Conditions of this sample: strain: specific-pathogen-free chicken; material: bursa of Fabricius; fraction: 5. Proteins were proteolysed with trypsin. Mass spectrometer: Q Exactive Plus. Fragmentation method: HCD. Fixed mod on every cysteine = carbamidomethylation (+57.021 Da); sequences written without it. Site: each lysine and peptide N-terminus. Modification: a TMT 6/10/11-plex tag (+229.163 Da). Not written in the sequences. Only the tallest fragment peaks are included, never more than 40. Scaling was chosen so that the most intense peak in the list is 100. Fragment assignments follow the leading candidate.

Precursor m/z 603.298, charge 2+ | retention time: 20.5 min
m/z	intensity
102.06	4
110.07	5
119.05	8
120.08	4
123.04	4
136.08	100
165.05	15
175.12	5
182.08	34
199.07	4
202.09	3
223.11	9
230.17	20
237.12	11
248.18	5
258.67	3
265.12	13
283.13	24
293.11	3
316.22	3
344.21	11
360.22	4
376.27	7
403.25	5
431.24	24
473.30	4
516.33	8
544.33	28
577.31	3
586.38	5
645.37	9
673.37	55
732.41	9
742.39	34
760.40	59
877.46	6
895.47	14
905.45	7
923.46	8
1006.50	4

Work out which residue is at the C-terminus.
Tyrosine, symbol Y.

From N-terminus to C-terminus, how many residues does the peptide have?
Residues: 8.

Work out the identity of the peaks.
102.06  imm E
136.08  imm Y
182.08  y1
230.17  cleaved tag
265.12  y2-H2O
283.13  y2
316.22  a1
344.21  b1
403.25  a2
431.24  b2
516.33  a3
544.33  b3
645.37  a4
673.37  b4
732.41  a5
742.39  b5-H2O
760.40  b5
895.47  a6
905.45  b6-H2O
923.46  b6
1006.50  b7-H2O

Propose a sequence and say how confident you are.
NSLESYTY 99%

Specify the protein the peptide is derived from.
Heat shock 70 kDa protein (P08106), residues 543 to 550 (not unique: other genes encoding it, 3).

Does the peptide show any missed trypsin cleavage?
The peptide contains none.

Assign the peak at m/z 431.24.
m/z 431.24 is due to b2, that is, the first 2 residues (NS), charge 1+.